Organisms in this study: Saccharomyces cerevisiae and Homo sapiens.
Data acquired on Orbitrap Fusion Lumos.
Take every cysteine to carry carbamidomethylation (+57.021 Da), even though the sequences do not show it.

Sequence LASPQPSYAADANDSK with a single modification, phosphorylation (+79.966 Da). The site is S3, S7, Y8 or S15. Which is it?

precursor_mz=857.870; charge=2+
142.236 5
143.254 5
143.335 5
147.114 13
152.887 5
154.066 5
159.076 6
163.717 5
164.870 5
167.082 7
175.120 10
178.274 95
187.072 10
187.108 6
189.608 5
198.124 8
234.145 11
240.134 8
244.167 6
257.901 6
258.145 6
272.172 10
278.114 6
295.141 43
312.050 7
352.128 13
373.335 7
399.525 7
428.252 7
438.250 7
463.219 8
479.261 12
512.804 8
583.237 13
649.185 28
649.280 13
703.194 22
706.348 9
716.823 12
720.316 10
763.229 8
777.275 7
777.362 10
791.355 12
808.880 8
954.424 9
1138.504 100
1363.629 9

Answer: S3 (LAS(ph)PQPSYAADANDSK). Fits S3, not S7: b3 at 352.128, y11 at 1138.504 and y13 at 1363.629. Looking at b3 at 352.128, y11 at 1138.504 and y13 at 1363.629, the match is with S3, not with Y8. Ion(s) b3 at 352.128, y6 at 649.280 and y11 at 1138.504: match for S3, no match for S15.

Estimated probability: 0.99
Labelled peaks:
ion	m/z
y1	147.114
y2	234.145
b3	352.128
y4	463.219
b5-H3PO4	479.261
y6	649.280
y14-H3PO4²⁺	716.823
y7	720.316
y8	791.355
precursor-H3PO4²⁺	808.880
y9	954.424
y11	1138.504
y13	1363.629